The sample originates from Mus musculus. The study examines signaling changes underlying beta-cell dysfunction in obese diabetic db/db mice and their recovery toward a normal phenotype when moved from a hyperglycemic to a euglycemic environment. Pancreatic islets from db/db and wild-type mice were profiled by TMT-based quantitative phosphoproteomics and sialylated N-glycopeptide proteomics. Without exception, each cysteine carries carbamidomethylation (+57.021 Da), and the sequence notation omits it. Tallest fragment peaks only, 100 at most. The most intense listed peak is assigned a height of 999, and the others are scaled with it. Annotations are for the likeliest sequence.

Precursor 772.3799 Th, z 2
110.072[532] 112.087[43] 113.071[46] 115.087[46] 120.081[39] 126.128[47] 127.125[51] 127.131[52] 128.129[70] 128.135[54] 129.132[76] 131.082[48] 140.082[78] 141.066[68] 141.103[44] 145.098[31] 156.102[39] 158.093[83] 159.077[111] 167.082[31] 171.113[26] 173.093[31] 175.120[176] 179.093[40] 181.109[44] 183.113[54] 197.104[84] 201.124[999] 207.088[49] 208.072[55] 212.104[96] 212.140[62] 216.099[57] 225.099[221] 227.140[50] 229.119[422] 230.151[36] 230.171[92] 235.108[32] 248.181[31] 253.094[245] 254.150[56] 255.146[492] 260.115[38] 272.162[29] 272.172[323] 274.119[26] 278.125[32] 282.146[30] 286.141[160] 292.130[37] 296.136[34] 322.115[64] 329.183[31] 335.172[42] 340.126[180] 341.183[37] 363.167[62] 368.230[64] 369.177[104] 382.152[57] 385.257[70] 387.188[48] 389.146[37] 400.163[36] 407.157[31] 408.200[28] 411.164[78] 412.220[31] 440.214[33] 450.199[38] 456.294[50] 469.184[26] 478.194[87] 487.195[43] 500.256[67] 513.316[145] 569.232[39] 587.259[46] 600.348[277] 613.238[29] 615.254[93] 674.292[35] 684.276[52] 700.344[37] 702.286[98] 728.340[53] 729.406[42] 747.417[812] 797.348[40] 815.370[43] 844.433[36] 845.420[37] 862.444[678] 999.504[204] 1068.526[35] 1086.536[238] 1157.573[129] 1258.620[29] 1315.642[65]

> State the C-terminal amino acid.
Arginine (R)

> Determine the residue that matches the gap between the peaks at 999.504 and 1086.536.
Observed difference: 87.032. Matching residue: serine (S). Residue mass: 87.032.

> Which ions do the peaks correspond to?
y1 175.12, y2 272.17, y3 385.26, y4 456.29, y5 513.32, y6 600.35, y7 747.42, y8 862.44, y9 999.50, y9++ 500.26, y10 1086.54, y11 1157.57, y12 1258.62, y13 1315.64, b2 229.12, b3 286.14, b4 387.19, b8 797.35, y1-NH3 158.09, y2-NH3 255.15, y3-NH3 368.23, y7-H2O 729.41, y8-H2O 844.43, y8-NH3 845.42, y10-H2O 1068.53, b4-H2O 369.18, b5-H2O 440.21, a2 201.12, int. GT-CO 131.08, int. GT-H2O 141.07, int. TA-CO 145.10, int. GT 159.08, int. LG 171.11, int. TA 173.09, int. SH-CO 197.10, int. SH-H2O 207.09, int. SGA 216.10, int. SH 225.10, int. FS 235.11, int. HN[Deamidated] 253.09, int. LGT-H2O 254.15, int. LGT 272.16, int. FSG-H2O 274.12, int. ASH-H2O 278.13, int. FSG 292.13, int. ASH 296.14, int. SHN[Deamidated]-H2O 322.12, int. SGAL 329.18, int. SHN[Deamidated] 340.13, int. FSGA 363.17, int. HN[Deamidated]F 400.16, int. N[Deamidated]FSG 407.16, int. ASHN[Deamidated] 411.16, int. SHN[Deamidated]F 487.20, imm H 110.07, imm R-NH3 112.09, imm F 120.08

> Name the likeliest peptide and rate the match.
- DLGTASHN[Deamidated]FSGALPR 99%

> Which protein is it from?
Pseudokinase FAM20A (Fam20a, Q8CID3), residues 63 to 77.